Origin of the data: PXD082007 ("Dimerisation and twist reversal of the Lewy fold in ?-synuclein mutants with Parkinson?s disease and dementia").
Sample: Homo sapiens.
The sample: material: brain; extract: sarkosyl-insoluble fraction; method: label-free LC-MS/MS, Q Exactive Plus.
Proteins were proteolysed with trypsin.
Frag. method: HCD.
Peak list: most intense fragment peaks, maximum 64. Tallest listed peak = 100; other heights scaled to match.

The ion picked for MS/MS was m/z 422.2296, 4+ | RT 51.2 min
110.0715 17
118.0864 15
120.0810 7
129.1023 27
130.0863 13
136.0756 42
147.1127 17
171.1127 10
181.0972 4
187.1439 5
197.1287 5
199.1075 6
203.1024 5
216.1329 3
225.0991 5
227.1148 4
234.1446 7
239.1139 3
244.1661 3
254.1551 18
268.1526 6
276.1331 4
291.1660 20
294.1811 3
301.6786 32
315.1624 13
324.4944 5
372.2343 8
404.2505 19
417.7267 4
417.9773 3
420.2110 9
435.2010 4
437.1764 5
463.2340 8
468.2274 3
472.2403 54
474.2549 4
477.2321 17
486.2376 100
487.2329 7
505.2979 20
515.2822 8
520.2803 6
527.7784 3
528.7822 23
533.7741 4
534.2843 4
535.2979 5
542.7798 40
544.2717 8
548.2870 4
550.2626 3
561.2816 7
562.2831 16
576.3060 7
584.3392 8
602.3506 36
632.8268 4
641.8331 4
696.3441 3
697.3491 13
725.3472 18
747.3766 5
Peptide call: SRKYPDSHLPTLGSK
Match probability: 99%
Other contenders: none in contention
PTMs: none; Elemental formula: C74H120N22O23; Theoretical neutral mass: 1684.8897 Da; Precursor error: -0.2 ppm; Matched intensity: 64%; Backbone bonds with an ion: 11 of 14; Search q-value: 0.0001; Source protein: Sickle tail protein homolog (KIAA1217, Q5T5P2); Residues: 455-469; Protein's organism: Homo sapiens; Observed mass: 1684.889 Da
Assignments: 486.24: b8^2+, 136.08: imm Y, 542.78: b9^2+, 602.35: y6, 301.68: y6^2+, 129.10: y1-18, 505.30: y5, 291.17: y3, 404.25: y4, 110.07: imm H, 477.23: b8-18^2+, 147.11: y1, 130.09: y1-17, 171.11: int LG, 372.23: b3, 584.34: y6-18, 234.14: y2, 576.31: y11^2+, 199.11: int PT, 268.15: b4^2+, 535.30: b4, 225.10: int SH, 324.49: b8^3+, 437.18: int PDSH, 747.38: b6, 181.10: int PT-18, 533.77: b9-18^2+, 417.73: parent-18^4+, 227.11: b2-17, 632.83: b11-18^2+, 641.83: b11^2+, 527.78: y10^2+, 550.26: int PDSHL, 216.13: y2-18, 417.98: parent-17^4+